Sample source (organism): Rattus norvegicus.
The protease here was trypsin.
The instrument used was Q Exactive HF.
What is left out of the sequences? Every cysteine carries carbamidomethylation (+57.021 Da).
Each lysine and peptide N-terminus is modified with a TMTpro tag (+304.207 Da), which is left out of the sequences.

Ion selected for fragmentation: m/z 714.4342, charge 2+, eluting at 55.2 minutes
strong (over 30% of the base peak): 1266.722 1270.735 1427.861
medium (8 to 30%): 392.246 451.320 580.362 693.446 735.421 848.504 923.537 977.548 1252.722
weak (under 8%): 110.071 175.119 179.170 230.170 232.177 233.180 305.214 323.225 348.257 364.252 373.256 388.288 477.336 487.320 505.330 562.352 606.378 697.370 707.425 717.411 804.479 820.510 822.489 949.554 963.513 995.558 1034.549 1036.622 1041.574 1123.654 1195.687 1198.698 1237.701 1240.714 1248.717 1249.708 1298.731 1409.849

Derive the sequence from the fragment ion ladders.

Neutral precursor mass: 1426.854 Da, from m/z 714.4342 at charge 2+.

The y ions, taken from the C-terminus, build up from water plus a proton (19.018):
y1 451.320: +432.302 = K(+304.21)
y2 580.362: +129.042 = E
y3 693.446: +113.084 = L/I
y4 822.489: +129.043 = E
y5 923.537: +101.048 = T
y6 1036.622: +113.085 = L/I
What remains between the final y ion and the whole peptide (MH+)? 391.24 = S with the terminal +304.21

With a proton (1.007) as the starting point, the b ladder from the N-terminus reads:
b1 392.246: +391.239 = S with the terminal +304.21
b2 505.330: +113.084 = L/I
b3 606.378: +101.048 = T
b4 735.421: +129.043 = E
b5 848.504: +113.083 = L/I
b6 977.548: +129.044 = E
What is left from the last b ion to MH+ less water: 432.30 = K(+304.21)

The match is SLTEIEK (calculated mass 1426.853 Da). The masses do not tell L from I, so that choice is not read from the ladders.

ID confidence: secure
Identified fragments: 305.214 (intact tag) | 364.252 (a1) | 392.246 (b1) | 451.320 (y1) | 477.336 (a2) | 487.320 (b2-H2O) | 505.330 (b2) | 562.352 (y2-H2O) | 580.362 (y2) | 606.378 (b3) | 693.446 (y3) | 707.425 (a4) | 717.411 (b4-H2O) | 735.421 (b4) | 804.479 (y4-H2O) | 820.510 (a5) | 822.489 (y4) | 848.504 (b5) | 923.537 (y5) | 949.554 (a6) | 977.548 (b6) | 1036.622 (y6) | 1427.861 (precursor)